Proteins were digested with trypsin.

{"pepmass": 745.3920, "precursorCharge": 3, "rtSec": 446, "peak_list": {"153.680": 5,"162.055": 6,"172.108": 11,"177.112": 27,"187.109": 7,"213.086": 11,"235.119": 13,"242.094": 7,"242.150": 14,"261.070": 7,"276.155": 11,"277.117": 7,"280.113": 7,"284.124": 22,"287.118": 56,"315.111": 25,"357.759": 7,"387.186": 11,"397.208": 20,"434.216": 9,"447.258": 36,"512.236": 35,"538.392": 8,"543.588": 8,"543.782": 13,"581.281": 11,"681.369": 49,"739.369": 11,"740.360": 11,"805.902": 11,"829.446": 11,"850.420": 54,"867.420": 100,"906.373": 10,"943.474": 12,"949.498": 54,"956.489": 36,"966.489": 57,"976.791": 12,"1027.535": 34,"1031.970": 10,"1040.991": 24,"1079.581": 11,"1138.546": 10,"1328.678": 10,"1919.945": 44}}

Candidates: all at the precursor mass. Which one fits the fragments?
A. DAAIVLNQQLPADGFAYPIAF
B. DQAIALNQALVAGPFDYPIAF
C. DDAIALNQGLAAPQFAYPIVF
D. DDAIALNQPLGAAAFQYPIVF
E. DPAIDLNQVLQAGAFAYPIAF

E, that is, DPAIDLNQVLQAGAFAYPIAF.

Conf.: firm
Fragment annotation:
b8: 867.420
b9: 966.489
y6: 681.369
y4: 447.258
y9: 956.489
b5: 512.236
y10: 1027.535
b3: 284.124
b4: 397.208
internal LQ: 242.150
b7: 739.369
b10: 1079.581
b2: 213.086
y11-17: 1138.546